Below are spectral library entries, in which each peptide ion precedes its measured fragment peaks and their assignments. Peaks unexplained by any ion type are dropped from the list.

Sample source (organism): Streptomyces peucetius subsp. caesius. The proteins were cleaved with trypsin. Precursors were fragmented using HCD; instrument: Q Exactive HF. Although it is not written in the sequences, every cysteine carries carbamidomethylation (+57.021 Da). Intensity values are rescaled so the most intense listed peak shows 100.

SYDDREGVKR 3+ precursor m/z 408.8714
112.087 5 Imm-R-NH3
136.076 33 Imm-Y
158.093 2 y(1)-NH3
175.119 38 y(1)
223.108 100 a(2)
230.155 2 y(4)²⁺
251.101 4 b(2)
303.215 4 y(2)
364.219 3 y(6)-NH3²⁺
372.728 23 y(6)²⁺
421.236 5 y(7)-H2O²⁺
421.727 7 y(7)-NH3²⁺
430.242 61 y(7)²⁺
459.304 5 y(4)
478.749 3 y(8)-H2O²⁺
479.243 10 y(8)-NH3²⁺
487.755 70 y(8)²⁺
560.774 2 y(9)-NH3²⁺
569.286 19 y(9)²⁺
588.342 5 y(5)
P(correct): 0.99

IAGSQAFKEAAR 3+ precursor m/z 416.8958
101.072 74 Imm-Q
120.081 19 Imm-F
129.066 28 internal-AG
157.134 70 a(2)
158.092 17 y(1)-NH3
175.120 100 y(1)
185.129 26 b(2)
198.087 21 internal-SQ-H2O
216.098 23 internal-SQ
255.109 15 internal-GSQ-H2O
273.120 16 internal-GSQ
287.138 17 internal-SQA
317.193 38 y(3)
344.156 15 internal-AGSQ
446.235 56 y(4)
451.743 21 y(8)-H2O²⁺
452.240 33 y(8)-NH3²⁺
532.776 25 y(10)²⁺
533.277 26 y(10)²⁺ isotope
568.296 56 y(11)²⁺
574.332 66 y(5)
721.402 95 y(6)
792.436 98 y(7)
P(correct): 0.99

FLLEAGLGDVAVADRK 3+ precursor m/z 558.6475
120.081 100 Imm-F
129.102 6 y(1)-H2O
143.118 9 internal-GL-CO
147.114 4 y(1)
171.113 7 internal-GL
199.180 6 internal-LL-CO
215.139 16 internal-LE-CO
227.176 4 internal-LL
233.165 72 a(2)
242.149 6 internal-AGL
243.133 21 internal-LE
258.108 7 internal-EAG
261.160 29 b(2)
286.139 5 internal-LGD
303.215 18 y(2)
314.172 4 internal-LEA
371.190 4 internal-LEAG
465.754 6 y(9)²⁺
489.278 19 y(4)
586.327 10 y(12)²⁺
588.346 21 y(5)
659.384 33 y(6)
758.455 16 y(7)
873.479 9 y(8)
930.503 33 y(9)
1043.575 5 y(10)
1100.612 9 y(11)
1171.649 11 y(12)
P(correct): 0.99